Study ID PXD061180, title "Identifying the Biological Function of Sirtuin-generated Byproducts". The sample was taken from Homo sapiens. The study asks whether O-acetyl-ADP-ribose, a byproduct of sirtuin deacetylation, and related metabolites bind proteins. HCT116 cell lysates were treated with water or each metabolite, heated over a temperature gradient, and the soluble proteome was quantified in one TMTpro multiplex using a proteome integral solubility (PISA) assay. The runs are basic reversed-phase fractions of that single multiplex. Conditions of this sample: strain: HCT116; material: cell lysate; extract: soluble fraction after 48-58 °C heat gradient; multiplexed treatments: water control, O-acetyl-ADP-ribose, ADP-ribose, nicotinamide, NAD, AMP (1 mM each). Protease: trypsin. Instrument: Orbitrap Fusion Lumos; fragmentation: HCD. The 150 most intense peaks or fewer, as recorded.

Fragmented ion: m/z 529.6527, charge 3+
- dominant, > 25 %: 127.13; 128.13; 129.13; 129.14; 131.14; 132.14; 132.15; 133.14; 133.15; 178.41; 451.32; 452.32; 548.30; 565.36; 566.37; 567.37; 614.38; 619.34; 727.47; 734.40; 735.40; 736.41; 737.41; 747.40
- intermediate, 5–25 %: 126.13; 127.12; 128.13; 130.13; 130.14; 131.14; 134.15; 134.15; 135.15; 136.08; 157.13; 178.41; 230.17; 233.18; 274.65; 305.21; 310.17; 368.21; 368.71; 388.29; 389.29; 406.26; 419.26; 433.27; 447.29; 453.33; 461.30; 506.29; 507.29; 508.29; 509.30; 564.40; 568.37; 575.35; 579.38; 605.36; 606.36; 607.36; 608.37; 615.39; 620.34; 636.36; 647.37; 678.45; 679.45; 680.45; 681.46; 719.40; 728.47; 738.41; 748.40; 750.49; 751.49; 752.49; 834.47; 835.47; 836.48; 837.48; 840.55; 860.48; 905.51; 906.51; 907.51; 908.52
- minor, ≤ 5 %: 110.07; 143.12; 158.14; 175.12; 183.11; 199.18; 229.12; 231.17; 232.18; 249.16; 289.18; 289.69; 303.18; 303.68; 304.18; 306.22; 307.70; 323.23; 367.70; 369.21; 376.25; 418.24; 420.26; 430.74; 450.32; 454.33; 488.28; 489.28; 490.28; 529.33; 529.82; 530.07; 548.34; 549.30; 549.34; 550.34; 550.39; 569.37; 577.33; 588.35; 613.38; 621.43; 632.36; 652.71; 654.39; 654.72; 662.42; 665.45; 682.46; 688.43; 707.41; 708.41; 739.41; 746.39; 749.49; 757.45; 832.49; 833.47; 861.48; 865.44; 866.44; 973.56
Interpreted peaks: 126.13 [reporter]; 127.12 [reporter]; 127.13 [reporter]; 128.13 [reporter]; 128.13 [reporter]; 129.13 [reporter]; 129.14 [reporter]; 130.13 [reporter]; 130.14 [reporter]; 131.14 [reporter]; 131.14 [reporter]; 132.14 [reporter]; 132.15 [reporter]; 133.14 [reporter]; 133.15 [reporter]; 134.15 [reporter]; 134.15 [reporter]; 135.15 [reporter]; 136.08 [imm. Y]; 305.21 [tag ion]; 306.22 [tag ion 13C]; 307.70 [y2++]; 433.27 [b1]; 451.32 [y1]; 452.32 [y1 13C]; 453.33 [y1 13C2]; 454.33 [y1 13C3]; 548.30 [b2]; 549.30 [b2 13C]; 614.38 [y2]; 615.39 [y2 13C]; 619.34 [b3]; 620.34 [b3 13C]; 719.40 [a4]; 727.47 [y3]; 728.47 [y3 13C]; 747.40 [b4]; 748.40 [b4 13C]; 832.49 [a5]; 840.55 [y4]; 860.48 [b5]; 861.48 [b5 13C]; 973.56 [b6]
Leading candidate: [+304.2071]-QDAQILYK[+304.2071], 99%
Elemental formula: C60[13C]14H121N13[15N]4O20
Calculated monoisotopic mass: 1585.9325 Da
Explained intensity: 51%
Protein match: Annexin A3 (ANXA3, P12429)
Protein positions: 177-184
Measured neutral mass: 1585.936 Da
Order not fixed by the main ion series: none